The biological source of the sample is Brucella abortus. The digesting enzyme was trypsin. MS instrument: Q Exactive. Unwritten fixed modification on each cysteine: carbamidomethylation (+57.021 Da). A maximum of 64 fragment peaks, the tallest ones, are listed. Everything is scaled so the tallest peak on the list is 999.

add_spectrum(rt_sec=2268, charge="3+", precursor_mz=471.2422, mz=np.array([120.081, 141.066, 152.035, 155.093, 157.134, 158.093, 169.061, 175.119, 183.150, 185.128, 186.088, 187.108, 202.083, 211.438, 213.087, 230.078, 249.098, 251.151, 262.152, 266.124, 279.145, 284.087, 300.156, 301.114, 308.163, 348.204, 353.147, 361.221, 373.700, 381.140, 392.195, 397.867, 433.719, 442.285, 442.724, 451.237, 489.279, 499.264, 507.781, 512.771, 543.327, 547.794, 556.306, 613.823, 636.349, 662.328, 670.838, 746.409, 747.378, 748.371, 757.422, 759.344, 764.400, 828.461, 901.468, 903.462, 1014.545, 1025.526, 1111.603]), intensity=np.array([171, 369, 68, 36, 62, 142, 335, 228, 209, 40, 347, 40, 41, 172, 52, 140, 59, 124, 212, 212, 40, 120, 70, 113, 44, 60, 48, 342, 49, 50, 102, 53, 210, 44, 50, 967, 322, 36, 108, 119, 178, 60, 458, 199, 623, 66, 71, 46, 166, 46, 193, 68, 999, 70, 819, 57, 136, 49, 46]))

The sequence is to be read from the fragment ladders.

For the precursor at m/z 471.2422 in charge state 3+, the neutral mass is 1410.705 Da.

y series, C-terminal residue first, counted from water plus a proton (19.018):
y1 175.119: +156.101 = R
y2 262.152: +87.033 = S
y3 361.221: +99.069 = V
y4 489.279: +128.058 = Q
y5 636.349: +147.070 = F
y6 764.400: +128.051 = Q
y7 901.468: +137.068 = H
y8 1014.545: +113.077 = L/I
y9 1111.603: +97.058 = P
What is left from the last y ion to MH+: 300.11 = a gap that could be H + Y, or N + W

b ladder from the N-terminus, baseline proton = 1.007:
b2 186.088: +185.081 = a gap that could be A + N, or G + Q
b3 301.114: +115.026 = D

The steps fix <185.081>DPLHQFQVSR, where a mass stands for residues that they leave open. L = Leu or Ile.

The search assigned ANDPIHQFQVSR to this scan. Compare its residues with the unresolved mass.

185.081: AN, 185.080 by calculation
The whole peptide comes to 1410.700 Da, against 1410.705 measured.

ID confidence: 99%
Peak identities: {"764.400": "y6+", "451.237": "y7++", "901.468": "y7+", "636.349": "y5+", "556.306": "y9++", "186.088": "b2+", "361.221": "y3+", "169.061": "b2-NH3+", "489.279": "y4+", "175.119": "y1+", "262.152": "y2+", "266.124": "internal HQ", "613.823": "y10++", "120.081": "imm F", "747.378": "y6-NH3+", "158.093": "a2+", "230.078": "internal ND", "1014.545": "y8+", "251.151": "internal IH", "284.087": "b3-NH3+", "301.114": "b3+", "507.781": "y8++", "670.838": "y11++", "759.344": "b7-NH3+", "662.328": "y11-NH3++", "547.794": "y9-NH3++", "348.204": "internal PIH", "213.087": "internal DP", "442.724": "y7-NH3++", "381.140": "b4-NH3+", "373.700": "y6-H2O++", "1111.603": "y9+", "202.083": "internal ND-CO", "187.108": "internal VS", "499.264": "y8-NH3++"}